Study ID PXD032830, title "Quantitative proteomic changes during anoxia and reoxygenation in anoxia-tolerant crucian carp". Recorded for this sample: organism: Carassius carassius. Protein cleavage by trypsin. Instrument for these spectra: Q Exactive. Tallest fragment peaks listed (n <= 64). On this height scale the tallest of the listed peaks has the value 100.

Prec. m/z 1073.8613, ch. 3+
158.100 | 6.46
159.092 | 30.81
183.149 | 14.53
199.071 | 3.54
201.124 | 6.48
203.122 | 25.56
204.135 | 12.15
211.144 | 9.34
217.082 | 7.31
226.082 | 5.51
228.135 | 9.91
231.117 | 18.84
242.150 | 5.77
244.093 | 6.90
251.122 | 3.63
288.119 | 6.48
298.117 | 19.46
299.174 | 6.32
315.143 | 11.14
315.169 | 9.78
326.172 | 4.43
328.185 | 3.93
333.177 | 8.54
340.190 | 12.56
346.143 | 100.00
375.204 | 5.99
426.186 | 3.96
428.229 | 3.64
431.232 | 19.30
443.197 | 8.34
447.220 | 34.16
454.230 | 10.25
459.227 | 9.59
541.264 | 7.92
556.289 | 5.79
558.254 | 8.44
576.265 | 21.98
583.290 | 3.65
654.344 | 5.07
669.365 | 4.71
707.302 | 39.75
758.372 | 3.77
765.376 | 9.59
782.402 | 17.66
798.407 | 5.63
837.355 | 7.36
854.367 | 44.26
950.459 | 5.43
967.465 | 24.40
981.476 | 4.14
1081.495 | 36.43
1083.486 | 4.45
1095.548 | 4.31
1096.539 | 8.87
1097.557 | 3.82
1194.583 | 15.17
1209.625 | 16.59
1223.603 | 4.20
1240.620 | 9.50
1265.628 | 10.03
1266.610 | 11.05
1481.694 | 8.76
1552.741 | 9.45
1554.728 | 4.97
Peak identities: 204.135 -> y2 | 333.177 -> y3 | 447.220 -> y4 | 576.265 -> y5 | 707.302 -> y6 | 854.367 -> y7 | 967.465 -> y8 | 1081.495 -> y9 | 1194.583 -> y10 | 1265.628 -> y11 | 1481.694 -> y13 | 201.124 -> b2 | 315.169 -> y3-H2O | 558.254 -> y5-H2O | 837.355 -> y7-NH3 | 288.119 -> internal SEA | 299.174 -> internal ALN | 326.172 -> internal DLP | 328.185 -> internal VDL | 340.190 -> internal PIE | 375.204 -> internal NLF | 428.229 -> internal WQL | 454.230 -> internal PIEN | 541.264 -> internal PIENS | 654.344 -> internal PIENSL | 159.092 -> Imm-W
First choice: TVDLPIENSLNWQLDSEALNLFMENEGK (prob. 90%)
Modified residues: none | Calculated monoisotopic mass: 3218.5442 Da | Intensity explained: 47% | Bonds covered: 12 of 27 | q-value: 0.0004 | Precursor neutral mass: 3218.562 Da | Residues whose order the peaks leave open: T1-V2, D3-D15, S16-E17, G27-K28